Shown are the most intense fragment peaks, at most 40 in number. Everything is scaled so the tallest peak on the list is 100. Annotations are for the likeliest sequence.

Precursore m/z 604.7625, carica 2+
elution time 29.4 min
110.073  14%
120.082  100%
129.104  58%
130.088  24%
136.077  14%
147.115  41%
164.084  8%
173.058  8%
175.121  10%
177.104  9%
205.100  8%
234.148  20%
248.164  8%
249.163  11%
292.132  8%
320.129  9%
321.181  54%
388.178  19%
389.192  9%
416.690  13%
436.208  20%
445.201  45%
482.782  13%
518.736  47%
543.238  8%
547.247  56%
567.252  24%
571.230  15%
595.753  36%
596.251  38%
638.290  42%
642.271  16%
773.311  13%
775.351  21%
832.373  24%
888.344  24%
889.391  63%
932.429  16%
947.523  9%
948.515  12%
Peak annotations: 147.115: y1, 234.148: y2, 321.181: y3, 436.208: y4, 567.252: y5, 638.290: y6, 775.351: y7, 388.178: y7++, 832.373: y8, 416.690: y8++, 889.391: y9, 445.201: y9++, 518.736: y10++, 547.247: y11++, 173.058: b2, 320.129: b3, 571.230: b6, 642.271: b7, 773.311: b8, 888.344: b9, 129.104: y1-H2O, 130.088: y1-NH3, 292.132: a3, 543.238: a6, 595.753: parent-H2O++, 596.251: parent-NH3++, 177.104: internal GF-CO, 205.100: internal GF, 110.073: H immonium, 120.082: F immonium
Candidates:
1. N(deam)GFGGHAMDSSK | 99%
Theoretical neutral mass: 1207.4928 Da; Mass error: +14.6 ppm; Backbone bonds with an ion: 11 of 11; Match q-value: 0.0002; Protein: Decarboxylating 6-phosphogluconate dehydrogenase (gnd, A0AB35G114)

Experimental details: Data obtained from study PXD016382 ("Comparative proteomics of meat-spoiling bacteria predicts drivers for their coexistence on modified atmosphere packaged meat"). Sample details: material: bacterial cells; medium: meat simulation medium; time: exponential growth phase. Protein cleavage by trypsin. Fragment spectra were generated by HCD and measured on Q Exactive HF-X.